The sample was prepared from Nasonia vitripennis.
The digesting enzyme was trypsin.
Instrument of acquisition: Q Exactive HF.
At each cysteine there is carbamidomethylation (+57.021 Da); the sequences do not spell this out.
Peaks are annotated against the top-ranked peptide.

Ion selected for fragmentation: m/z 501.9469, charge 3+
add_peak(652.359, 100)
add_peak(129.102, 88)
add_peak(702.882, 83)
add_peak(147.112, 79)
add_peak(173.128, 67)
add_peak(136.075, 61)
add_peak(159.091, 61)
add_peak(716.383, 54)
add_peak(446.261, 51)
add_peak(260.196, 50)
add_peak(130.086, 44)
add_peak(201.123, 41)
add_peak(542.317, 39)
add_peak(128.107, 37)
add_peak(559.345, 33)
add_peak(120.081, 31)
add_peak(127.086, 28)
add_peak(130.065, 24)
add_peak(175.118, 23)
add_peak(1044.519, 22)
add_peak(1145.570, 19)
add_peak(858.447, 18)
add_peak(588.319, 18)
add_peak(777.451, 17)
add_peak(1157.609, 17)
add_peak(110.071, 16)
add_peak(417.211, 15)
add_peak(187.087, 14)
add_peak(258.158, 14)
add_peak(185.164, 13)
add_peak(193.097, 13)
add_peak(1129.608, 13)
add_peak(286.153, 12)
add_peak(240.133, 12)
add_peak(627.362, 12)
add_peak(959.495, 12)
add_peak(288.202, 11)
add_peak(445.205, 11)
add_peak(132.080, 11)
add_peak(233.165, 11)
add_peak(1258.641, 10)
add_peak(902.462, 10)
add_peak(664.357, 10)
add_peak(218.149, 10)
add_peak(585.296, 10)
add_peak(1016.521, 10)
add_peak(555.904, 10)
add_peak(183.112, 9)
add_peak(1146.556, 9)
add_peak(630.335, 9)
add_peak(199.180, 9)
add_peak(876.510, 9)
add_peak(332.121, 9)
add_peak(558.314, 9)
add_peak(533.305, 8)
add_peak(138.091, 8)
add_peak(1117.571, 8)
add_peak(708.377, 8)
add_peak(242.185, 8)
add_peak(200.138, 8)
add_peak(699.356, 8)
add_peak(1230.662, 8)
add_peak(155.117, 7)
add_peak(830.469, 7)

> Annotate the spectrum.
m/z 147.112: y1
m/z 260.196: y2
m/z 533.305: y4
m/z 830.469: y7
m/z 542.317: y9 2+
m/z 652.359: y11 2+
m/z 702.882: y12 2+
m/z 201.123: b2
m/z 858.447: b8
m/z 129.102: y1-H2O
m/z 130.086: y1-NH3
m/z 242.185: y2-H2O
m/z 183.112: b2-H2O
m/z 240.133: b3-H2O
m/z 173.128: a2
m/z 136.075: immonium Y
m/z 159.091: immonium W

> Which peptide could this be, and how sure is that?
1. VTGYPRPSISWLK - secure, 99%